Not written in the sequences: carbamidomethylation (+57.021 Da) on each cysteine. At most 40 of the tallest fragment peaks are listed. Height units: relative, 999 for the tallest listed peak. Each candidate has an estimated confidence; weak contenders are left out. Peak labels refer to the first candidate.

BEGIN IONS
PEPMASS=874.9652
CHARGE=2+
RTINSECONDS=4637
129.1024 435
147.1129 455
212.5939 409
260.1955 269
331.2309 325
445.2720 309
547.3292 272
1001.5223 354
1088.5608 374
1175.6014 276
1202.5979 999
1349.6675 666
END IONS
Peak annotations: 1202.5979 -> y12 | 1349.6675 -> y13 | 147.1129 -> y1 | 129.1024 -> y1-H2O | 1088.5608 -> y11 | 1001.5223 -> y10 | 331.2309 -> y3 | 445.2720 -> y4 | 1175.6014 -> b12 | 547.3292 -> b5 | 260.1955 -> y2
Rank 1: KSALFNSGAEAVENAIK (99%)
Modified residues: none | Theoretical neutral mass: 1747.9105 Da | Error: +3.1 ppm | Cleavages seen: 9 of 16 | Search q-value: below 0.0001 | Order not shown by the fragments: K1-L4, G8-V12

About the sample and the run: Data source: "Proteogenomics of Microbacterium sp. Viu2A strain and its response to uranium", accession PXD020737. Sampled organism(s): Microbacterium sp. Digest: trypsin. Mass spectrometer: Q Exactive HF.